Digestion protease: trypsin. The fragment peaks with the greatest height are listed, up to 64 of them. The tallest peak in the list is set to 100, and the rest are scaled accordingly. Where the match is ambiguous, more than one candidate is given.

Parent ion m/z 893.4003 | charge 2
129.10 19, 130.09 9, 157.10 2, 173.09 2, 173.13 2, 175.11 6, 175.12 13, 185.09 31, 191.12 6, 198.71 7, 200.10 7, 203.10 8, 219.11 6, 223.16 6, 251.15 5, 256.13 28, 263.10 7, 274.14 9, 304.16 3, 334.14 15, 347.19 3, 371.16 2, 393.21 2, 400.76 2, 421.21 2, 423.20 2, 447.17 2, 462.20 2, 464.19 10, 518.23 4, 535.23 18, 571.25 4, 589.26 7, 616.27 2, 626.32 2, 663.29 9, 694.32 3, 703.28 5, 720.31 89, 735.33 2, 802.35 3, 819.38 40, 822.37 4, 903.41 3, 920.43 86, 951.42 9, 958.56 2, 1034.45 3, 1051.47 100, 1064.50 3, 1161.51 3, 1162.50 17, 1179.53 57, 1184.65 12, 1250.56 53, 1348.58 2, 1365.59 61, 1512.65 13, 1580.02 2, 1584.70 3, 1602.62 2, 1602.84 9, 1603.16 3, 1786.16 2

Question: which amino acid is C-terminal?
Residue: arginine (R).

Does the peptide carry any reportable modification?
Yes, the peptide carries carbamidomethylation on C14.

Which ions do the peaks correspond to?
129.10 -> internal VG-CO, 157.10 -> internal VG, 173.09 -> internal TA, 175.11 -> a2, 175.12 -> y1, 185.09 -> b2-H2O, 191.12 -> internal AF-CO, 200.10 -> internal AQ, 203.10 -> b2, 219.11 -> internal AF, 256.13 -> b3-H2O, 263.10 -> internal FD, 274.14 -> b3, 304.16 -> y2, 334.14 -> internal AFD, 393.21 -> a4, 421.21 -> b4, 447.17 -> y3-NH3, 462.20 -> internal FDAQ, 464.19 -> y3, 518.23 -> b5-H2O, 535.23 -> y4, 589.26 -> b6-H2O, 663.29 -> y5, 703.28 -> y6-NH3, 720.31 -> y6, 735.33 -> b7, 802.35 -> y7-NH3, 819.38 -> y7, 920.43 -> y8, 1051.47 -> y9, 1161.51 -> y10-H2O, 1162.50 -> y10-NH3, 1179.53 -> y10, 1250.56 -> y11, 1365.59 -> y12, 1512.65 -> y13

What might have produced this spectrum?
TTAFDAQMTVGQAC[+57.0215]ER
ID confidence: 99%
Likely also present: HLDEQAQELTEAKPETQAVVIAEK (3+, m/z 893.13): 251.15 -> b2, 347.19 -> y3, 694.32 -> b6, 822.37 -> b7, 951.42 -> b8, 958.56 -> y9, 1064.50 -> b9, 1184.65 -> y11